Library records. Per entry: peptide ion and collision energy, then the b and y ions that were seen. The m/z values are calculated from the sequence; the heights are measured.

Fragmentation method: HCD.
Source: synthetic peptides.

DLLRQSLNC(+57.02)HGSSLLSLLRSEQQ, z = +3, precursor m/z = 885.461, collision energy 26
147.076 999 y1+
229.118 80 b2+
275.135 130 y2+
498.303 70 b4+
619.309 430 b10++
647.311 250 y5+
647.820 649 b11++
691.336 649 b12++
734.852 539 b13++
760.395 340 y6+
777.915 360 y14++
791.394 739 b14++
826.478 230 b7+
847.936 819 b15++
857.931 170 y15++
873.479 519 y7+
891.452 240 b16++
914.952 140 y16++
940.521 160 b8+
947.994 140 b17++
960.511 919 y8+
1004.536 210 b18++
1073.595 559 y9+
1082.586 150 b19++
1100.552 310 b9+
1190.624 160 b21++
1254.653 270 b22++
1273.711 160 y11+
1417.765 110 y13+

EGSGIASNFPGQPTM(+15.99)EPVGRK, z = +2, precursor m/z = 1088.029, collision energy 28
303.214 31 y2+
331.125 78 b4+
360.235 156 y3+
444.209 94 b5+
515.246 62 b6+
556.357 437 y5+
602.278 31 b7+
656.838 94 y12++
685.399 109 y6+
716.321 78 b8+
730.372 31 y13++
787.393 47 y14++
830.909 156 y15++
832.435 47 y7+
863.389 234 b9+
866.428 219 y16++
922.970 62 y17++
951.481 78 y18++
994.997 31 y19++
1014.976 31 b20++
1023.507 94 y20++
1030.535 702 y9+
1145.522 156 b12+
1158.594 47 y10+
1215.615 109 y11+
1312.668 999 y12+
1459.736 172 y13+
1573.779 109 y14+
1619.701 31 b16+
1660.811 125 y15+
1731.848 94 y16+

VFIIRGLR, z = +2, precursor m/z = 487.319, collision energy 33
175.119 999 y1+
247.144 674 b2+
307.708 56 y5++
345.224 303 y3+
360.228 180 b3+
364.250 135 y6++
437.785 415 y7++
614.410 101 y5+
629.413 90 b5+
686.435 45 b6+
727.494 202 y6+
799.519 236 b7+
874.562 90 y7+

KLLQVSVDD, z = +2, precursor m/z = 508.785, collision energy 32
134.045 609 y1+
242.186 50 b2+
249.072 999 y2+
335.218 90 b6++
348.140 50 y3+
355.270 100 b3+
435.172 60 y4+
483.329 160 b4+
534.241 40 y5+
582.397 320 b5+
669.429 290 b6+
768.498 190 b7+
883.525 210 b8+

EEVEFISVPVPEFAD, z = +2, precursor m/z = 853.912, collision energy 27
134.045 20 y1+
205.082 60 y2+
259.092 50 b2+
352.150 90 y3+
358.161 60 b3+
487.203 60 b4+
578.246 999 y5+
634.272 120 b5+
677.314 30 y6+
747.356 120 b6+
774.367 569 y7+
834.388 50 b7+
873.435 90 y8+
933.456 80 b8+
960.467 50 y9+
1030.509 10 b9+
1129.578 20 b10+

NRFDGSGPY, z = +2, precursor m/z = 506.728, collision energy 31
271.151 40 b2+
279.134 519 y2+
336.155 90 y3+
367.664 20 b7++
533.247 110 b4+
590.268 50 b5+
677.300 130 b6+
734.322 999 b7+

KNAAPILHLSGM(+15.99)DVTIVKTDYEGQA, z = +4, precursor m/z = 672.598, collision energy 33
218.114 120 y2+
243.145 50 b2+
275.135 70 y3+
314.182 70 b3+
385.219 200 b4+
404.178 30 y4+
417.229 50 b12+++
423.253 230 b8++
455.571 40 b13+++
456.209 40 y8++
479.795 100 b9++
482.272 30 b5+
522.277 90 b15+++
523.311 80 b10++
551.822 280 b11++
595.356 80 b6+
625.340 250 b12++
682.853 999 b13++
707.717 80 b20+++
708.440 180 b7+
732.387 230 b14++
782.911 290 b15++
793.374 50 y14++
839.453 200 b16++
845.499 80 b8+
888.987 160 b17++
911.411 60 y8+
1010.479 60 y9+